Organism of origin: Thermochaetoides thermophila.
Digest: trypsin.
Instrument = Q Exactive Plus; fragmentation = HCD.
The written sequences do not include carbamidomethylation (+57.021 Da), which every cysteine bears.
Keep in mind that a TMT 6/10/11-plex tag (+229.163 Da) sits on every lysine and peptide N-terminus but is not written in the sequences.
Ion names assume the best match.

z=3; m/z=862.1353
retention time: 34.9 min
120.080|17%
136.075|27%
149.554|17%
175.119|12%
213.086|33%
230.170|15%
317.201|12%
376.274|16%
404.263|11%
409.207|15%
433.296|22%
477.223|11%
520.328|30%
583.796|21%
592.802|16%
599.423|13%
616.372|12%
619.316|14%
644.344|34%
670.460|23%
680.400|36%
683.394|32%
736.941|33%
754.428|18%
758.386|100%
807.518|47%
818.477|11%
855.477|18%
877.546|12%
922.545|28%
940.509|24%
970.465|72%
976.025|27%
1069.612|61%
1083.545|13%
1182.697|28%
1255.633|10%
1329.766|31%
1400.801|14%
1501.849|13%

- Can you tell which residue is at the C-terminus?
  Arginine (R)

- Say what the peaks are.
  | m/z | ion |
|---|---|
| 758.386 | b5 |
| 970.465 | b7 |
| 1069.612 | y9 |
| 807.518 | y7 |
| 644.344 | b4 |
| 213.086 | int PD |
| 1329.766 | y11 |
| 922.545 | y8 |
| 1182.697 | y10 |
| 670.460 | y6 |
| 120.080 | imm F |
| 230.170 | cleaved tag |
| 1400.801 | y12 |
| 1083.545 | b8 |
| 1501.849 | y13 |
| 599.423 | y5 |
| 175.119 | y1 |
| 317.201 | b1 |
| 404.263 | y7^2 |
| 1255.633 | b10 |

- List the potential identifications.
  SPTENPDITAFLFDHAVLLVR, 0.99

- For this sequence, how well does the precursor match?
  Theoretical m/z 862.1373; mass error -2.3 ppm.